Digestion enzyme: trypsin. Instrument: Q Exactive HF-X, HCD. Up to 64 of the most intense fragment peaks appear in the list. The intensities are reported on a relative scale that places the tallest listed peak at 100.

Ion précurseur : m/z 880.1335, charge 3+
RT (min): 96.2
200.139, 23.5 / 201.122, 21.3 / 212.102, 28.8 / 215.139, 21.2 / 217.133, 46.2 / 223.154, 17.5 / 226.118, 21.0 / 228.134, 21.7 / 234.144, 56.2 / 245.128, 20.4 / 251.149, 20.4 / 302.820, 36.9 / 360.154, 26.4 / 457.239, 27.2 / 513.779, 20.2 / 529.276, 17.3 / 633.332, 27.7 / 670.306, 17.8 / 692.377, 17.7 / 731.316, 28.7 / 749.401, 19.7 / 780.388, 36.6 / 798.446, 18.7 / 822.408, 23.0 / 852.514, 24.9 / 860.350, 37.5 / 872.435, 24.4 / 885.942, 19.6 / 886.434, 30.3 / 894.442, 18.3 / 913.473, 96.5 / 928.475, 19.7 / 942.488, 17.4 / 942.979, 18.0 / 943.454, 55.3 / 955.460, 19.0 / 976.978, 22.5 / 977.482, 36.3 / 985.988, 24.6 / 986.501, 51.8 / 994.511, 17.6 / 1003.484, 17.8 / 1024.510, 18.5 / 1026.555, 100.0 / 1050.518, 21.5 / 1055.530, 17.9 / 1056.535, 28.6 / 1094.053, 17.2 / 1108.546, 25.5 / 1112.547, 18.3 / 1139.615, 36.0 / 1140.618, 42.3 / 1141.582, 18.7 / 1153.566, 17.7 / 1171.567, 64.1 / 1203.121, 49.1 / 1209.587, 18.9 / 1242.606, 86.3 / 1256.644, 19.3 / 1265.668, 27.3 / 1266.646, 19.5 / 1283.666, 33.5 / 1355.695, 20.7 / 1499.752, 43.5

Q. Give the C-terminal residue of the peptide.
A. Lysine [K].

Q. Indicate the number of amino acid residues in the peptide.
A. Number of residues: 24.

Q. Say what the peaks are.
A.
* 234.144 = y_2 +SK
* 633.332 = y_6
* 780.388 = y_7 +F
* 943.454 = y_8 +Y
* 1056.535 = y_9 +L
* 1171.567 = y_10 +D
* 1242.606 = y_11 +A
* 1355.695 = y_12 +L
* 1499.752 = y_14 +GS
* 201.122 = b_2 +SL
* 798.446 = b_7
* 913.473 = b_8 +D
* 457.239 = b_8^2
* 1026.555 = b_9 +L
* 513.779 = b_9^2
* 1203.121 = b_22^2
* 1153.566 = y_10-H2O
* 1265.668 = b_12-H2O
* 1266.646 = b_12-NH3
* 994.511 = b_18-H2O^2

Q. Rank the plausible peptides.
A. SLLRDNVDLLGSLADLYFRAGDSK
Posterior probability: 99%
Runners-up: none

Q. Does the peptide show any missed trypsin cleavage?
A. 2; cleavage was missed after R4 and R19.

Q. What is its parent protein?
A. Anaphase-promoting complex subunit 7 (Anapc7, Q9WVM3), residues 231 to 254.

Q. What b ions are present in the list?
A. b2, b7, b8, b9 and b22.